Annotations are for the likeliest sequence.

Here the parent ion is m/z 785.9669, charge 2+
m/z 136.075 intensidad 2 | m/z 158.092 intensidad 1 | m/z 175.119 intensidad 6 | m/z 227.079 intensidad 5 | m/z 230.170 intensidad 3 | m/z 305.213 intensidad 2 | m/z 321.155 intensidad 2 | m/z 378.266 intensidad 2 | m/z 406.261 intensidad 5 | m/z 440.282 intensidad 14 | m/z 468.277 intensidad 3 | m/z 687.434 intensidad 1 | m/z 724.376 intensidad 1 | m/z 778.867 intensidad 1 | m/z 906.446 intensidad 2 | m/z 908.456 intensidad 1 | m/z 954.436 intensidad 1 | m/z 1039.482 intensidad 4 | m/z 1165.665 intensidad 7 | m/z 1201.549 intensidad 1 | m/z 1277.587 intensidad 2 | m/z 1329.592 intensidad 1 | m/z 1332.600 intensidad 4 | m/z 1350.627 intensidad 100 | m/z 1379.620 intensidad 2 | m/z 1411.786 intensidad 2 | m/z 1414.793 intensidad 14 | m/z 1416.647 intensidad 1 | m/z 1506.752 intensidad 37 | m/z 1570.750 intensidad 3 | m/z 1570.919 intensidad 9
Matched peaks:
175.119 y1 +R
1165.665 y12
406.261 b1 +(+304.21)-T
687.434 b4 +PLA
158.092 y1-NH3
378.266 a1
1570.919 precursor
305.213 tag ion
Suggested sequence: (+304.21)-TPLAVINAPASGR
ID confidence: 90%
Mods: a TMTpro tag on the N-terminus
Molecular formula: C63[13C]7H120N18[15N]2O20
Error: +1.9 ppm
Intensity explained: 14%
Backbone bonds with an ion: 3 of 12
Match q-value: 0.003
Observed mass: 1569.919 Da

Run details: Cleavage enzyme: trypsin. Instrument: Orbitrap Exploris 480. Note that fragments of known charge are reported as if singly charged.